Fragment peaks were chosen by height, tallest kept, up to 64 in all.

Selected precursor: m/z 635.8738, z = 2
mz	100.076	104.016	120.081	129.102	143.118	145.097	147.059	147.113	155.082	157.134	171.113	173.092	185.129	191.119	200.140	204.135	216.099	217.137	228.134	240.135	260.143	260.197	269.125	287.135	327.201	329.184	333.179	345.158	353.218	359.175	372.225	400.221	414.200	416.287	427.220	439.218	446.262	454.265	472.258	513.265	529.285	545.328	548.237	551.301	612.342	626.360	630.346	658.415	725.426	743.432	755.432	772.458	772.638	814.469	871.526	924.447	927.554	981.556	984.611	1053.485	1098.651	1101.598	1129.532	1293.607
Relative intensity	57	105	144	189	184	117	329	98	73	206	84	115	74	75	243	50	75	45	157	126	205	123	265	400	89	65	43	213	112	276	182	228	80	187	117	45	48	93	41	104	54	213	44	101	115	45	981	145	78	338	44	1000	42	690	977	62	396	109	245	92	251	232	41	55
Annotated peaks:
772.458 y7
871.526 y8
287.135 b3
269.125 b3-H2O
1098.651 y10
984.611 y9
400.221 b4
545.328 y5
129.102 y1-H2O
416.287 y4
372.225 a4
658.415 y6
260.197 y2
145.097 a2
173.092 b2
147.113 y1
327.201 internal NLV
414.200 internal NIEG
155.082 b2-H2O
329.184 internal TNL
755.432 y7-NH3
Peptide: ATNLVNIEGVLK
Probability: 0.99
Precursor mass error: +3.0 ppm; Bond coverage: 9 of 11; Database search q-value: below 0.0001; Source protein: Uncharacterized protein (Celly_1118, F0RFJ8); Residues: 104-115; Protein's organism: Cellulophaga lytica; Neutral mass: 1269.733 Da; Residues whose order the peaks leave open: A1-T2, G9-V10

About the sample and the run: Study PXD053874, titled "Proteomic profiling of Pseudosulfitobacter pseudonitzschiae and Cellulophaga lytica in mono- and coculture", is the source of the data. The study covers Cellulophaga lytica and Pseudosulfitobacter pseudonitzschiae. Conditions of this sample: material: cells from agar colonies; medium: RMAR agar (1.2% agar). Protease used: trypsin. These are HCD spectra acquired on Orbitrap Exploris 480.